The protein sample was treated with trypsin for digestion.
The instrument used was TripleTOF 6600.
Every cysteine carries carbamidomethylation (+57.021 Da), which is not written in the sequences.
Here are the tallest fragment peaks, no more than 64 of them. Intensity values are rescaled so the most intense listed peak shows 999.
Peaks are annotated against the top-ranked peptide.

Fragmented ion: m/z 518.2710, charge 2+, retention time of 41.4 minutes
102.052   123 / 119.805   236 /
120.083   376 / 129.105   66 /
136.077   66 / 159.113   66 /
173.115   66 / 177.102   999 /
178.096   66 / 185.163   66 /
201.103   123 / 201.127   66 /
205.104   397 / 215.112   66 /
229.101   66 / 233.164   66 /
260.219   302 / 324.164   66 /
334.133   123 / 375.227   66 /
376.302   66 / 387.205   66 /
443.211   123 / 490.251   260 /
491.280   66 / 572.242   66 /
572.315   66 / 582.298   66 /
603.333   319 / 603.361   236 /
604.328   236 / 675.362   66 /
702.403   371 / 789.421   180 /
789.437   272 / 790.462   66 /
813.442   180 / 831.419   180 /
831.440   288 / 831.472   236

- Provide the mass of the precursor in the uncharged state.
  By the relation M = (m/z − 1.00728) × 2, M is 1034.527 Da.

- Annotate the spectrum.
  {"177.102": "a2", "205.104": "b2", "120.083": "imm. F", "702.403": "y6", "603.333": "y5", "831.440": "y7", "490.251": "y4", "604.328": "y5 iso1", "813.442": "y7-H2O", "102.052": "imm. E", "334.133": "b3", "443.211": "int VIDD", "129.105": "y1-H2O", "375.227": "y3"}

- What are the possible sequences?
    GFEVIDDIK	99%

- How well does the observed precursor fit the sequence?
  The calculated m/z equals 518.2715; accordingly, the error equals -0.9 ppm.

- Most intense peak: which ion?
  m/z 177.102: a2, the first 2 residues (GF), charge 1+, minus CO.

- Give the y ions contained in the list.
  y3, y4, y5, y6 and y7.